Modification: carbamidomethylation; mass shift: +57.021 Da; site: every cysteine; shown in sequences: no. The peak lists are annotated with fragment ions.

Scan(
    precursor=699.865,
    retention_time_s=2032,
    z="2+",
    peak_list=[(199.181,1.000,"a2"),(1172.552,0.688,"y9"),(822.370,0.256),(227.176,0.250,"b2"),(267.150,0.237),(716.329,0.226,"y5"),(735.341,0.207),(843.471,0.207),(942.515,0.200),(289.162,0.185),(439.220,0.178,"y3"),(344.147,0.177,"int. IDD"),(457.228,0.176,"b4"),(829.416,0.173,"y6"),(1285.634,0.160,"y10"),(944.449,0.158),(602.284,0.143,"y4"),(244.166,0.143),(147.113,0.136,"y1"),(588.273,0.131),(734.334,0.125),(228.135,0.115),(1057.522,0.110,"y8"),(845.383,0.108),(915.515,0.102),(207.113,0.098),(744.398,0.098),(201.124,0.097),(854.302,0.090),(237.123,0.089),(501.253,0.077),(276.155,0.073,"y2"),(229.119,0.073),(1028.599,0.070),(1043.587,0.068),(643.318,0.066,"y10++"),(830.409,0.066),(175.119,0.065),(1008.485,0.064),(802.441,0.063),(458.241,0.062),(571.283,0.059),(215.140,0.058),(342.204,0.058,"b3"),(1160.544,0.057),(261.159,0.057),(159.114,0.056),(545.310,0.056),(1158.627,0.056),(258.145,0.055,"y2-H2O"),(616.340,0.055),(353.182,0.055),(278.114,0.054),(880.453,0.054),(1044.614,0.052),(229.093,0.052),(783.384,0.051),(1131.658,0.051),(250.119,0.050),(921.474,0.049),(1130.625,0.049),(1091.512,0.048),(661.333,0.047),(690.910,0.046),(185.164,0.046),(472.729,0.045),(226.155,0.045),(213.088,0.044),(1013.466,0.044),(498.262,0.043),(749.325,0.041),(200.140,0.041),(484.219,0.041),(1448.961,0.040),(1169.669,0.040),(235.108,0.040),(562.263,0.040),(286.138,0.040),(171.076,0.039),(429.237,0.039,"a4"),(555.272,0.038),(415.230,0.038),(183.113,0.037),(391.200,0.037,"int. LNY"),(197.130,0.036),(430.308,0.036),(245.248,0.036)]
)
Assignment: IIDDLLNYYEK
Est. probability: 99%
Modified residues: none | Share of listed intensity explained: 42% | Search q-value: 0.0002 | Order taken from the database: none
Likely also present: SFIGHTSDVFSVSFSPDNR, charge 3, m/z 700.34; its peaks: y1 (175.12), b2 (235.11), y2 (289.16), y5 (588.27), y6 (735.34), b8 (845.38), b9 (944.45), b10 (1091.51)

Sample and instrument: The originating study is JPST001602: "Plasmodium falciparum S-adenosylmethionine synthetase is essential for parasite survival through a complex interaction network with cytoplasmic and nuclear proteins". Proteins were cut into peptides with trypsin. The spectra were recorded with HCD fragmentation.